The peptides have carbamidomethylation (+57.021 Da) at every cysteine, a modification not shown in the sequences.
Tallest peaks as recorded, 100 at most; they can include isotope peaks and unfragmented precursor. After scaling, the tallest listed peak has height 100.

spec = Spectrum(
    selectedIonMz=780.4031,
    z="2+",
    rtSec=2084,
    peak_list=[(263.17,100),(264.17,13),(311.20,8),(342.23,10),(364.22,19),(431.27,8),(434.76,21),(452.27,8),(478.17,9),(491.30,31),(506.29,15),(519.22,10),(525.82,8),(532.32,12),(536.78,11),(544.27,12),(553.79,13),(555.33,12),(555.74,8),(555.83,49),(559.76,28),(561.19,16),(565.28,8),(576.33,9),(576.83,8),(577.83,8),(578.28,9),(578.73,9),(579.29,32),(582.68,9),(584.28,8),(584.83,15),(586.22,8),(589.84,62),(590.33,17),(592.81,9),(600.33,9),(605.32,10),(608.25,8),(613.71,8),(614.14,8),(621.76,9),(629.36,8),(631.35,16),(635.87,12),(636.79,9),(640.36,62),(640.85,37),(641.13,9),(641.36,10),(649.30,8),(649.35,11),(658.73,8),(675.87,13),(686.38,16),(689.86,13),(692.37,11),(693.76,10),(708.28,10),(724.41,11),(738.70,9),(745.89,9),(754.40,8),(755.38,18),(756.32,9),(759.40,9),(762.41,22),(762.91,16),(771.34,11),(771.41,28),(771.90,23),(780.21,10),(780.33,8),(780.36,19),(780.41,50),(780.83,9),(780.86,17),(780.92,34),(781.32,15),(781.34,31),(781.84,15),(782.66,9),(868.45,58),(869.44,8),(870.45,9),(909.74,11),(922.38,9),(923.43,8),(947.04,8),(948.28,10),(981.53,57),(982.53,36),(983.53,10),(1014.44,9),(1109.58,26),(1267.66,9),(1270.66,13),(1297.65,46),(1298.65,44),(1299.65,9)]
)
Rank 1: SRPADLDLIQSTPF
Confidence: 0.99
Modified residues: none | Precursor mass error: -4.8 ppm | Bonds covered: 7 of 13 | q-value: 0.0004 | Source protein: Mitochondrial fission factor (MFF, Q9GZY8) | Organism: Homo sapiens | Neutral mass: 1558.792 Da
Ion assignments:
- y2, 263.17
- y3, 364.22
- y5, 579.29
- y6, 692.37
- b6, 640.36
- b7, 755.38
- b8, 868.45
- b9, 981.53
- b9^2, 491.30
- b10, 1109.58
- b12, 1297.65
- b12^2, 649.30
- precursor-H2O^2, 771.41
- b7 M+1, 756.32
- b8 M+1, 869.44
- b9 M+1, 982.53
- b12 M+1, 1298.65

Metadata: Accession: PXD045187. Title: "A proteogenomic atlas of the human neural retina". The sample derives from Homo sapiens. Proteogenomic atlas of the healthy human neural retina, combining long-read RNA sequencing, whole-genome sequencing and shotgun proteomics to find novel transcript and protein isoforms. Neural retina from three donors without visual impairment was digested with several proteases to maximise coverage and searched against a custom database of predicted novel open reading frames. Sample details: material: neural retina; clinical group: healthy (no visual impairment). The proteins were cleaved with chymotrypsin. The mass spectrometer was timsTOF Pro 2. Fragment m/z values are accurate only to about 0.5.